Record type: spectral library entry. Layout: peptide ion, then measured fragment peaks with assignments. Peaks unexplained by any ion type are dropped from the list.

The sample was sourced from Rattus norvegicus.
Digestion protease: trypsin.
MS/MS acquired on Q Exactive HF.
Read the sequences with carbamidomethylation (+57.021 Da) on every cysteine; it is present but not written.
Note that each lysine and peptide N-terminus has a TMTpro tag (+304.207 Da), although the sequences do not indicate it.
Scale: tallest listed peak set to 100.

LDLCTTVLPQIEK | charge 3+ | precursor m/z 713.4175
198.1238 6 int(PQ-CO)
226.1187 30 int(PQ)
305.2146 6 cleaved tag
339.2029 7 int(LPQ)
418.2988 9 b(1)
451.3201 33 y(1)
533.3257 32 b(2)
562.3525 9 y(2)-H2O
580.3627 43 y(2)
646.4099 60 b(3)
693.4471 45 y(3)
778.4455 5 a(4)
803.4949 8 y(4)-H2O
804.4802 8 y(4)-NH3
806.4403 38 b(4)
821.5058 10 y(4)
889.4769 10 b(5)-H2O
901.5323 6 y(5)-NH3
907.4879 12 b(5)
918.5582 100 y(5)
990.5253 74 b(6)-H2O
1008.5361 27 b(6)
1031.6427 9 y(6)
1079.6097 6 a(7)
1089.5942 20 b(7)-H2O
1107.6049 22 b(7)
1220.6888 13 b(8)
Probability: 99%